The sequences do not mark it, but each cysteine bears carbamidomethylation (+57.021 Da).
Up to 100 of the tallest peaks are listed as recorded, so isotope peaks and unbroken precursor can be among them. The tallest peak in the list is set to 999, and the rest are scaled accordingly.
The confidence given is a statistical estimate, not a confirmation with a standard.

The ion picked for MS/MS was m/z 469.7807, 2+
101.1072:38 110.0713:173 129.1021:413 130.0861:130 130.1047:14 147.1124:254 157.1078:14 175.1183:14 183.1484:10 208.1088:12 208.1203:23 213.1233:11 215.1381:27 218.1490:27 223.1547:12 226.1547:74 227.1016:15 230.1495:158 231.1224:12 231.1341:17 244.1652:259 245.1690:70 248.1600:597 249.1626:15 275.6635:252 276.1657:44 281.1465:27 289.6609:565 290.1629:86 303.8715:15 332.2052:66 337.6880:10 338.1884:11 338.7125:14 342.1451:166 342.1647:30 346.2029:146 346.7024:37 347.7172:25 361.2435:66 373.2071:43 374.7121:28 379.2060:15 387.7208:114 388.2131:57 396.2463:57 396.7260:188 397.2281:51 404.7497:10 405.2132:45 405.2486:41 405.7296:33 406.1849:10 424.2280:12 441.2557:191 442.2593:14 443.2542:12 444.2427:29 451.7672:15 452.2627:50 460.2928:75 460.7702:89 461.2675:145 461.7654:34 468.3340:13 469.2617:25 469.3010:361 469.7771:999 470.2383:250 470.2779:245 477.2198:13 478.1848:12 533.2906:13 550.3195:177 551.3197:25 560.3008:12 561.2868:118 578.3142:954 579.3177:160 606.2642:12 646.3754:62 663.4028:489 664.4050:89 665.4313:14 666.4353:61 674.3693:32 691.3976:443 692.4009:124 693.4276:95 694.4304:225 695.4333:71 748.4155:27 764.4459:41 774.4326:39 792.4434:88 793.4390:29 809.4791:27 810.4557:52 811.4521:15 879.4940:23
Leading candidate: RIGNHITK, highly likely
PTMs: none | Elemental formula: C40H71N15O11 | Monoisotopic mass: 937.5457 Da | Explained intensity: 72% | Bond coverage: 4 of 7 | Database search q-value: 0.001 | Source protein: Insulin-degrading enzyme (IDE, P14735) | Precursor neutral mass: 937.547 Da | Order taken from the database: R1-N4
Identified fragments: 101.11 imm. K, 110.07 imm. H, 129.10 y(1)-H2O, 130.09 y(1)-NH3, 130.10 y(1)-H2O isotope, 147.11 y(1), 215.14 int IT, 230.15 y(2)-H2O, 231.13 y(2)-NH3, 248.16 y(2), 249.16 y(2) isotope, 281.15 b(5)-NH3^2, 289.66 b(5)^2, 290.16 b(5)^2 isotope, 337.69 b(6)-NH3^2, 346.20 b(6)^2, 346.70 b(6)^2 isotope, 361.24 y(3), 387.72 b(7)-H2O^2, 388.21 b(7)-NH3^2, 396.73 b(7)^2, 397.23 b(7)^2 isotope, 424.23 b(4)-NH3, 441.26 b(4), 442.26 b(4) isotope, 460.77 p-H2O^2, 461.27 p-NH3^2, 461.77 p-NH3^2 isotope, 469.78 p^2, 470.28 p^2 isotope, 550.32 a(5), 551.32 a(5) isotope, 560.30 b(5)-H2O, 561.29 b(5)-NH3, 578.31 b(5), 579.32 b(5) isotope, 663.40 a(6), 664.41 a(6) isotope, 674.37 b(6)-NH3, 691.40 b(6), 692.40 b(6) isotope, 764.45 y(7)-H2O, 774.43 b(7)-H2O, 792.44 b(7)

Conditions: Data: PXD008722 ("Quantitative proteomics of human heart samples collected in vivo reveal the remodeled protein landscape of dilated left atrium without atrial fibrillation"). Organism: Homo sapiens. The sample: material: right atrium biopsy; clinical group: mitral valve regurgitation; fraction: 3. Enzyme: trypsin. Instrument used: Q Exactive. Fragmentation used: HCD.